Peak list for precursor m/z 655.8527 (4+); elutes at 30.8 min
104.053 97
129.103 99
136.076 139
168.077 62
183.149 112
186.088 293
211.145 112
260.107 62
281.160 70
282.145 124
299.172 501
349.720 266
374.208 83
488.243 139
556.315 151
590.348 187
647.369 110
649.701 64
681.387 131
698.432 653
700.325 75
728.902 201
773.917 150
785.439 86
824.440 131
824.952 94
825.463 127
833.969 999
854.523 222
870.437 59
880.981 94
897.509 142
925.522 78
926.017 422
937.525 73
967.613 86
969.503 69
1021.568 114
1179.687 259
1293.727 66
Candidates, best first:
1. MQGVYPAIITPLKENKVDYDGLR - 0.90
Modifications: none; Molecular formula: C118H190N30O35S; Share of listed intensity explained: 14%; Cleavages seen: 6 of 22; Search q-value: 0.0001; Precursor neutral mass: 2619.382 Da; Order taken from the database: M1-Q2, G3-Y5, P6-A7, P11-R23
Explained peaks:
104.053 97 immonium M
129.103 99 unassigned
136.076 139 immonium Y
168.077 62 unassigned
183.149 112 unassigned
186.088 293 unassigned
211.145 112 unassigned
260.107 62 b2
281.160 70 unassigned
282.145 124 unassigned
299.172 501 unassigned
349.720 266 unassigned
374.208 83 unassigned
488.243 139 unassigned
556.315 151 unassigned
590.348 187 unassigned
647.369 110 unassigned
649.701 64 unassigned
681.387 131 y18 3+
698.432 653 unassigned
700.325 75 unassigned
728.902 201 unassigned
773.917 150 y13 2+
785.439 86 unassigned
824.440 131 y14 2+
824.952 94 unassigned
825.463 127 unassigned
833.969 999 unassigned
854.523 222 unassigned
870.437 59 unassigned
880.981 94 y15 2+
897.509 142 unassigned
925.522 78 unassigned
926.017 422 unassigned
937.525 73 y16 2+
967.613 86 unassigned
969.503 69 unassigned
1021.568 114 y18 2+
1179.687 259 unassigned
1293.727 66 unassigned
Another precursor seems to contribute: QGIPLYNPDIGVPLGQRK [z=3] - b2 186.09, b3 299.17, y6 698.43, y8 854.52, y9 967.61, y11 1179.69, y12 1293.73

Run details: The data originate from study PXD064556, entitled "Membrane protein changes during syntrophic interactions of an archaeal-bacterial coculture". Species listed for the study: Nitratidesulfovibrio vulgaris str. Hildenborough and Methanococcus maripaludis S2. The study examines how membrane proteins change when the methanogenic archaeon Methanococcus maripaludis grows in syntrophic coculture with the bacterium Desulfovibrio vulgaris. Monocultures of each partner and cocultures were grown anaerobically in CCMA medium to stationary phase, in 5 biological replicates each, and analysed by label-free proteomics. Sample details: treatment: monoculture; material: whole cells; medium: CCMA medium, anaerobic, 37 °C; time: stationary phase. Proteolytic enzyme: trypsin. Instrument = Orbitrap Exploris 480; fragmentation = HCD.